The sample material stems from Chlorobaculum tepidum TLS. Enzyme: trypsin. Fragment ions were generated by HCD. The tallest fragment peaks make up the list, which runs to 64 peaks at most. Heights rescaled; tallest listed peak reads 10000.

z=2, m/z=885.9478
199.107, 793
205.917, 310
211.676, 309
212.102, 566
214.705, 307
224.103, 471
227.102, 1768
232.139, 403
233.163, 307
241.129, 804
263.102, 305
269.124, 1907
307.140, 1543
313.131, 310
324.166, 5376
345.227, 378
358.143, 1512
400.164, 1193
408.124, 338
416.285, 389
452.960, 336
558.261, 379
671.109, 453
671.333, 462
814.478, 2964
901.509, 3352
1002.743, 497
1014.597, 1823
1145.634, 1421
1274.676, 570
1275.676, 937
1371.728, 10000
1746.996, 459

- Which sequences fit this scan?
  GGPGMPEMLSPTSAIIGR
Chance of being right: 99%
Other contenders: none found

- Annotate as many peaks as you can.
  - internal-PT, 199.107
- b3, 212.102
- internal-PE, 227.102
- y2, 232.139
- a4, 241.129
- b4, 269.124
- y3, 345.227
- internal-MPE, 358.143
- b5, 400.164
- internal-PEMLS, 558.261
- y8, 814.478
- y9, 901.509
- y10, 1014.597
- y11, 1145.634
- y12, 1274.676
- y13, 1371.728

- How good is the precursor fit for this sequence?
  The expected m/z is 885.9475, making the error +0.4 ppm.

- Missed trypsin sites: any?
  Missed sites: 0.

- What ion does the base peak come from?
  The m/z 1371.728 peak is y13, meaning the last 13 residues (PEMLSPTSAIIGR), charge 1+.

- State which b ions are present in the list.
  b3, b4 and b5.